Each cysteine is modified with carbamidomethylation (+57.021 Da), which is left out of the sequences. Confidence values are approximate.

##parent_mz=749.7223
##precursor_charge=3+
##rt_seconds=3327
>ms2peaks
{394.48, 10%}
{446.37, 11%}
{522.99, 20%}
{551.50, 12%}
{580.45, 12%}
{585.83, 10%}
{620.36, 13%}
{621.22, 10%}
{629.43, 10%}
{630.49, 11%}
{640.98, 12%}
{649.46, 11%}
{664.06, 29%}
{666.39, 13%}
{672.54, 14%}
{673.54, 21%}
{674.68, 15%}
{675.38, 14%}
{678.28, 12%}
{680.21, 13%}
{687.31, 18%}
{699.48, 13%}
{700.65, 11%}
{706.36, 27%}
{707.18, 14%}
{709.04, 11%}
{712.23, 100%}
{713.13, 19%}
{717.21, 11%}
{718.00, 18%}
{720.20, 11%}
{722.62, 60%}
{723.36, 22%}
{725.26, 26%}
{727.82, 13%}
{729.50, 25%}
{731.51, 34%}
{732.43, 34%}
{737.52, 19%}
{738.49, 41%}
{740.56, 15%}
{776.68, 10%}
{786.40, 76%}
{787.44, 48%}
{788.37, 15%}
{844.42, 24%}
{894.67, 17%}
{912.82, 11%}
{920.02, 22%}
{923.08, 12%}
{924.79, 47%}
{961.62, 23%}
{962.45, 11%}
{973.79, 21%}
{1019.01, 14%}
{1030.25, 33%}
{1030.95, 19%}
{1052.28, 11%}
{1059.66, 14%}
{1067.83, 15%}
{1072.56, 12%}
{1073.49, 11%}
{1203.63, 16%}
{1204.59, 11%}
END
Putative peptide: IPDTHLVMHGSSSVPQDWLK (strong)
Mods: none
Formula: C100H155N27O30S
Explained intensity: 35%
Backbone bonds with an ion: 8 of 19
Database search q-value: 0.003
Precursor neutral mass: 2246.145 Da
Assigned peaks: 446.37 y3, 522.99 b9++, 551.50 b10++, 712.23 y19+++, 722.62 b14-H2O++, 731.51 b14++, 786.40 y6, 787.44 y6 13C, 961.62 y17++, 1019.01 y18++, 1059.66 y9, 1067.83 y19++, 1203.63 y11, 1204.59 y11 13C

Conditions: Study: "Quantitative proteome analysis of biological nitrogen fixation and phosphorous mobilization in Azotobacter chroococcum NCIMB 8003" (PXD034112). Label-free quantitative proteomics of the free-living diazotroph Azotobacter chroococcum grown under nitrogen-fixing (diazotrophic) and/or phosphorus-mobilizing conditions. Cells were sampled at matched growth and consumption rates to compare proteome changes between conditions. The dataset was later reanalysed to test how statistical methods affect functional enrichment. Conditions of this sample: organism: Azotobacter chroococcum; strain: NCIMB 8003; material: cells. The proteins were cleaved with trypsin. Instrument = Orbitrap Fusion; fragmentation = CID. Fragments were measured at unit resolution, so match them within 0.5 m/z.